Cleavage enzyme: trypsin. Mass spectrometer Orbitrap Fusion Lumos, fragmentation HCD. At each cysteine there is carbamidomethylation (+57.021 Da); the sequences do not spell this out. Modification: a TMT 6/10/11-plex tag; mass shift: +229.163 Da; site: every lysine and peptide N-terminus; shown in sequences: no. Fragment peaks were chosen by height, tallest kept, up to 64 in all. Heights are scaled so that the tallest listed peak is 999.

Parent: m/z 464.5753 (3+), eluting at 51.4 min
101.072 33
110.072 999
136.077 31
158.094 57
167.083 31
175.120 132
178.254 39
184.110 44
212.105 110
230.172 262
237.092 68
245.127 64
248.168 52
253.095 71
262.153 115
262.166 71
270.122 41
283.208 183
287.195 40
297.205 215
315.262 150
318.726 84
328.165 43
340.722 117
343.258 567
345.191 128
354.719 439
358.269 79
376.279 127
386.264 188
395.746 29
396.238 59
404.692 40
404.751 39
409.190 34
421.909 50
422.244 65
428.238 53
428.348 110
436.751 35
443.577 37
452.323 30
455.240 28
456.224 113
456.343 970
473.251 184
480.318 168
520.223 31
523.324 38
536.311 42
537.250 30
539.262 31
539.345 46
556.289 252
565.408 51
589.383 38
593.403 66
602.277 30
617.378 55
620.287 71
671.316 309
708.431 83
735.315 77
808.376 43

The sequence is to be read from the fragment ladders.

The precursor, m/z 464.5753 with charge state 3+, has neutral mass 1390.704 Da.

y ladder from the C-terminus, baseline water + proton = 19.018:
y1 175.120: +156.102 = R
y2 262.153: +87.033 = S
y3 409.190: +147.037 = M(+15.99)
y4 537.250: +128.060 = Q
How far from the last y ion to MH+? 854.46 = a gap that this step does not resolve

Reading from the N-terminal end, the b series starts at a proton (1.007):
b1 343.258: +342.251 = L/I with the terminal +229.16
b2 456.343: +113.085 = L/I
b3 593.403: +137.060 = H
b4 708.431: +115.028 = D

The complement of y 537.250 lies 147.04 from b 708.431: M(+15.99)

The sequence assigned to this spectrum is LLHDM(+15.99)QM(+15.99)SR, and its computed mass is 1390.690 Da. Caveat: nothing in these steps tells L from I.

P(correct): 99%
Ions assigned: 101.072 is immonium Q; 110.072 is immonium H; 158.094 is y1-NH3; 175.120 is y1; 230.172 is whole tag; 245.127 is y2-NH3; 253.095 is int HD; 262.153 is y2; 297.205 is b3²⁺; 315.262 is a1; 343.258 is b1; 345.191 is y3-CH4SO; 354.719 is b4²⁺; 409.190 is y3; 428.238 is b5²⁺; 428.348 is a2; 456.343 is b2; 473.251 is y4-CH4SO; 520.223 is y4-NH3; 537.250 is y4; 565.408 is a3; 593.403 is b3; 620.287 is y5-CH4SO; 708.431 is b4; 735.315 is y6-CH4SO